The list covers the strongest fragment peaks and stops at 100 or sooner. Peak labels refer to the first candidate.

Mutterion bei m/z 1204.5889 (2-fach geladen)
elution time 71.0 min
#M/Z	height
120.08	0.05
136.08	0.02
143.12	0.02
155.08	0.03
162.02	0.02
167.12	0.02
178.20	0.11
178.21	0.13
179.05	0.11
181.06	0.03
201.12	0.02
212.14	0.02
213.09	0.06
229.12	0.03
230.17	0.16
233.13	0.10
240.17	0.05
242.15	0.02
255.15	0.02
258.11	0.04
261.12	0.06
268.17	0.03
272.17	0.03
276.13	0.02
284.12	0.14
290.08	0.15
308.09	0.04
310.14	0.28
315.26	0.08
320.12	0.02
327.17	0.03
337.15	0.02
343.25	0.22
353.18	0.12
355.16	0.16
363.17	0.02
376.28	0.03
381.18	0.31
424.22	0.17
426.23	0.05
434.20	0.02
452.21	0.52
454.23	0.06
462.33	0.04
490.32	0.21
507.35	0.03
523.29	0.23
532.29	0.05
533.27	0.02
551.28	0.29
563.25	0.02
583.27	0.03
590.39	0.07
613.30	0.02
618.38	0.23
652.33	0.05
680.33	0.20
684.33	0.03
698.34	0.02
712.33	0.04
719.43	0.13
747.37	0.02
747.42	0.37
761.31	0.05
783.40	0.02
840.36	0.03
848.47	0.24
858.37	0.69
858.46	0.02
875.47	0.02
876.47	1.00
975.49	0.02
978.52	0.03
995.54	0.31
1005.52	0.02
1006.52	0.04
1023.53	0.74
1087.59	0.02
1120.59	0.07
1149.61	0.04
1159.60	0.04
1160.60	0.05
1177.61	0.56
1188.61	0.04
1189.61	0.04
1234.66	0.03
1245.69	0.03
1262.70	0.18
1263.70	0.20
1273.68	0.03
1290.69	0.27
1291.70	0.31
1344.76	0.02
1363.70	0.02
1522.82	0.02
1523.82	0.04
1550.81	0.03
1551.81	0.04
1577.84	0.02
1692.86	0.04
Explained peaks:
  120.08 Imm-F
  136.08 Imm-Y
  155.08 PG internal
  179.05 y1
  201.12 VE-CO internal
  213.09 PD internal
  229.12 VE internal
  230.17 intact tag
  233.13 PY-CO internal
  242.15 AAV internal
  258.11 QE internal
  261.12 PY internal
  268.17 PGI internal
  276.13 FQ internal
  284.12 PDA internal
  290.08 y2-H2O
  308.09 y2
  310.14 PPD internal
  315.26 a1
  343.25 b1
  355.16 PDAA internal
  381.18 PPDA internal
  452.21 PPDAA internal
  454.23 PDAAV internal
  462.33 a2
  490.32 b2
  551.28 PPDAAV internal
  583.27 PDAAVE internal
  590.39 a3
  618.38 b3
  719.43 a4
  747.42 b4
  761.31 y7
  840.36 y8-H2O
  848.47 a5
  858.37 y8
  858.46 b5-H2O
  876.47 b5
  995.54 a6
  1005.52 b6-H2O
  1023.53 b6
  1120.59 b7
  1149.61 a8
  1159.60 b8-H2O
  1160.60 b8-H2O M+1
  1177.61 b8
  1262.70 a9
  1263.70 a9 M+1
  1290.69 b9
  1291.70 b9 M+1
  1522.82 a11
  1523.82 a11 M+1
  1550.81 b11
  1551.81 b11 M+1
Match: (+229.16)-LFQEEFPGIPYPPDAAVEC(+57.02) - confident, 99%
Modified residues: a TMT 6/10/11-plex tag on the N-terminus and carbamidomethylation on C19 | Formula: C109[13C]4H163N22[15N]O33S | Monoisotopic mass: 2407.1609 Da | Error: +1.0 ppm | Explained intensity: 81% | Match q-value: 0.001 | Peptide ends: one end was not made by the enzyme

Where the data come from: Biological source: Mus musculus. Study of how liver-specific loss of the biotin ligase Hlcs, which removes all biotin-dependent carboxylation, changes the liver proteome. Livers of 24 h fasted Hlcs floxed mice injected with eGFP (control) or iCre virus were pooled in one TMT 10-plex set and fractionated into 24 fractions. The protease here was trypsin. Recorded with HCD fragmentation (instrument: Orbitrap Fusion Lumos).